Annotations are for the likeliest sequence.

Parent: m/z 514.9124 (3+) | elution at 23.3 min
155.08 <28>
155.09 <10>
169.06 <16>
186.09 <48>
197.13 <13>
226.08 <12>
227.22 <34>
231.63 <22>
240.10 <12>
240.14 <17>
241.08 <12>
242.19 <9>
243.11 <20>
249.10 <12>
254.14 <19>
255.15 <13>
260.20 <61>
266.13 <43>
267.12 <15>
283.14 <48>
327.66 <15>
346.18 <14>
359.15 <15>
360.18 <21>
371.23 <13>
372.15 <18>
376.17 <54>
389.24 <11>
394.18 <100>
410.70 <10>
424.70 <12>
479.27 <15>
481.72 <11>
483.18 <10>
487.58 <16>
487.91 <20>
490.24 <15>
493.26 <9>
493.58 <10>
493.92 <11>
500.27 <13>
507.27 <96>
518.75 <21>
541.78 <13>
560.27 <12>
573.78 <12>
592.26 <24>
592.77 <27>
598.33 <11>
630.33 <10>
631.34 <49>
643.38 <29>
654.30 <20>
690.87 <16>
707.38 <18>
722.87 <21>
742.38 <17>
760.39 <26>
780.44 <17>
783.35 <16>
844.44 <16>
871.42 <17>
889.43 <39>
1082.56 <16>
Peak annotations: 260.20 (y2), 389.24 (y3), 631.34 (y5), 760.39 (y6), 889.43 (y7), 266.13 (b2), 394.18 (b3), 507.27 (b4), 254.14 (b4 2+), 654.30 (b5), 327.66 (b5 2+), 783.35 (b6), 242.19 (y2-H2O), 371.23 (y3-H2O), 500.27 (y4-NH3), 742.38 (y6-H2O), 871.42 (y7-H2O), 249.10 (b2-NH3), 376.17 (b3-H2O), 479.27 (a4), 493.58 (prec-CH4SO 3+), 243.11 (internal-NQ), 372.15 (internal-ENQ), 493.92 (prec-CH4SO 3+ M+1)
First choice: HQQLM(+15.99)EENQELK
Estimated probability: 99%
PTMs: oxidation on M5
Calculated mass: 1541.7144 Da
Mass error: +0.6 ppm
Matched intensity: 50%
Bond coverage: 8 of 11
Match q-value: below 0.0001
Species: Danio rerio
Precursor neutral mass: 1541.715 Da

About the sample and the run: The sample was prepared from Danio rerio. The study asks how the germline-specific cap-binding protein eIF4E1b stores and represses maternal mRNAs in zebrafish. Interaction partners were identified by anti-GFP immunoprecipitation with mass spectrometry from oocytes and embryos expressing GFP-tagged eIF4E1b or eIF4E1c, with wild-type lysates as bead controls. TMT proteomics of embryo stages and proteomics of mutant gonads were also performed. Peptides were generated by digestion with trypsin. Tandem mass spectra were obtained by HCD.